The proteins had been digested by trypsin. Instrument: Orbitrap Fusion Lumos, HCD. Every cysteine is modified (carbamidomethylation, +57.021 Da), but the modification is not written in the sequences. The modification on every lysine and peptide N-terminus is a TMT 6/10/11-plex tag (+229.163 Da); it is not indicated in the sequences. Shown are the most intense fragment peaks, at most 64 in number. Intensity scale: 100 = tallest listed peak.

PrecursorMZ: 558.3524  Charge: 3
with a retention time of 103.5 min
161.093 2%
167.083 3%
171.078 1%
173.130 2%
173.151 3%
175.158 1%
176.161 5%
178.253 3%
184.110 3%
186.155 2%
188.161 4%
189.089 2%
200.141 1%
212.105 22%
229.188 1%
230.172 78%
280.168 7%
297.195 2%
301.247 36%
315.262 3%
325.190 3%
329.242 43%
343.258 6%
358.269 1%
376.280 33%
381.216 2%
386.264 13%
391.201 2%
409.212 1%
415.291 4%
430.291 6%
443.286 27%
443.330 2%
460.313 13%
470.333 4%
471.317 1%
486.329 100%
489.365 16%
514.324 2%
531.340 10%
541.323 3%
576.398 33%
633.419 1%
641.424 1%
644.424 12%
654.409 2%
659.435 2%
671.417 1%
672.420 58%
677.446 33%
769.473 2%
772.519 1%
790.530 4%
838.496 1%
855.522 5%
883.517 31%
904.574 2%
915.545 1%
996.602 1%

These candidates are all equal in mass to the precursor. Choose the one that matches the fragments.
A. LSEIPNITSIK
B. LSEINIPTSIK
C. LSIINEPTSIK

Option A, LSEIPNITSIK. Matched b and y fragment ions: 12 for A, 8 for B and 7 for C.

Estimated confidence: 99%
Peak labels: 230.172 tag ion | 672.420 b4+ | 576.398 y3+ | 677.446 y4+ | 376.280 y1+ | 883.517 b6+ | 489.365 y2+ | 644.424 a4+ | 531.340 a3+ | 343.258 b1+ | 430.291 b2+ | 855.522 a6+ | 790.530 y5+ | 325.190 internal-IPN | 315.262 a1+ | 541.323 b3-H2O+ | 769.473 b5+ | 904.574 y6+ | 659.435 y4-H2O+ | 654.409 b4-H2O+ | 996.602 b7+ | 358.269 y1-H2O+ | 772.519 y5-H2O+